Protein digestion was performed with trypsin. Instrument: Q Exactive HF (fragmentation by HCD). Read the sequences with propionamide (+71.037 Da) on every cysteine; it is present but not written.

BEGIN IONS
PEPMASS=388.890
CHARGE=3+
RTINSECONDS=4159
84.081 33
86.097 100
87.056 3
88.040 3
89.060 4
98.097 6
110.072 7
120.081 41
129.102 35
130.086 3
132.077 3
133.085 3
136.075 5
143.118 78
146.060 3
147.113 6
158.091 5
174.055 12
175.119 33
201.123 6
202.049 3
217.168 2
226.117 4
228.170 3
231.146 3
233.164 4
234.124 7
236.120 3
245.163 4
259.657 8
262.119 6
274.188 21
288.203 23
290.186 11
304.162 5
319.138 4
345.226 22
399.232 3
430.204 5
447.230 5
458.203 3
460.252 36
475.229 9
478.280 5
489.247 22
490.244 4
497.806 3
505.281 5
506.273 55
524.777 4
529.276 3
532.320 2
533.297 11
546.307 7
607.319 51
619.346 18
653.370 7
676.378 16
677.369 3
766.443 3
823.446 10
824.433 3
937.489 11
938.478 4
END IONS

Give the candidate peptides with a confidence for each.
VKNFGIW[Dioxidation]LR
Posterior probability: 0.90

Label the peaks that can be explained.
{"84.081": "imm K-NH3", "86.097": "imm L/I", "87.056": "imm N", "120.081": "imm F", "158.091": "y1-NH3", "175.119": "y1", "228.170": "b2", "234.124": "internal-NF-CO", "262.119": "internal-NF", "288.203": "y2", "319.138": "internal-NFG", "489.247": "y3-NH3", "506.273": "y3", "529.276": "b5-NH3", "533.297": "y8 2+", "546.307": "b5", "676.378": "y5", "823.446": "y6", "937.489": "y7"}

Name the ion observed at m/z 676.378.
What appears at m/z 676.378 is y5, namely the last 5 residues (GIWLR), charge 1+.

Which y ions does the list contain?
y1, y2, y3, y5, y6, y7 and y8.

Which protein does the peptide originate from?
Large ribosomal subunit protein eL20 (RPL18A, Q02543), residues 75 to 83.

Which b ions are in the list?
b2 and b5.